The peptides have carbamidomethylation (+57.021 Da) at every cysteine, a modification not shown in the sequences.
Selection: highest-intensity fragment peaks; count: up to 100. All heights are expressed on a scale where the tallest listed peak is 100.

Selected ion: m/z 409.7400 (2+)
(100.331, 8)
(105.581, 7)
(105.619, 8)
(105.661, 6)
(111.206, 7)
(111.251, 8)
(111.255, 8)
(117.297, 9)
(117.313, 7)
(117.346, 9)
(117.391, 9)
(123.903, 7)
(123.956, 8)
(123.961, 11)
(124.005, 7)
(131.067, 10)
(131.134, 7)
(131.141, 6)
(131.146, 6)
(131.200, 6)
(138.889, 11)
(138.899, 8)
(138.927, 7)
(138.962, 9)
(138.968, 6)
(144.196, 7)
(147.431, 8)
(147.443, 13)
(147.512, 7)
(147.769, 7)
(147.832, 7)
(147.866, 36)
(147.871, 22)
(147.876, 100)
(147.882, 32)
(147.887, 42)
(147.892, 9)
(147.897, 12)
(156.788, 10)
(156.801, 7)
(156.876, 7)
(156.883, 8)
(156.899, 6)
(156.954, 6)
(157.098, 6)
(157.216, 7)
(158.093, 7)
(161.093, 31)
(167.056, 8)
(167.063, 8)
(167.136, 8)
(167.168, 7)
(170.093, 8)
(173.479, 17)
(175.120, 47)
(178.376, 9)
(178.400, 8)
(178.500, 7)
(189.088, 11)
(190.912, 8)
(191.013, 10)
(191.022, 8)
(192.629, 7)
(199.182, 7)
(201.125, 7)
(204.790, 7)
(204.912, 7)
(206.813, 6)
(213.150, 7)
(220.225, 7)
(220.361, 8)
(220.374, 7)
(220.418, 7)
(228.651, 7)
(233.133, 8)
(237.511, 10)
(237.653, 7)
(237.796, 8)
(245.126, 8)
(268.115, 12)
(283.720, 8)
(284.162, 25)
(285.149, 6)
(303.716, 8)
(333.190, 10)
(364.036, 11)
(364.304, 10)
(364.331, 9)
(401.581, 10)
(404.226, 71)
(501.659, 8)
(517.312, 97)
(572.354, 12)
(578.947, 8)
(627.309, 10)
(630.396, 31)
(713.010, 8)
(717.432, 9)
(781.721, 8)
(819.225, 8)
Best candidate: TSIIAASR, very strong, 99%
Precursor error: -0.4 ppm | Intensity explained: 28% | Organism: Nitratidesulfovibrio vulgaris | Residues whose order the peaks leave open: A6-S7
Labelled peaks: y5 at 517.312, y4 at 404.226, y1 at 175.120, a2 at 161.093, y6 at 630.396, b3-H2O at 284.162, b2 at 189.088, y3 at 333.190, y7 at 717.432, y2-NH3 at 245.126, y1-NH3 at 158.093

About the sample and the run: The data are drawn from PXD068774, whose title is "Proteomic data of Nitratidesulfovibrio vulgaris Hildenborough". The sample was taken from Nitratidesulfovibrio vulgaris str. Hildenborough. Sample details: strain: Hildenborough DSM 644; material: whole cell pellet; treatment: no sulfamethoxazole; dose: 0 µM; medium: hydrogen, acetate, sulfate; time: day 31, late stationary phase; extract: tryptic digest of crude extract. Protein digestion was performed with trypsin. How were the spectra acquired? On Orbitrap Fusion, using HCD.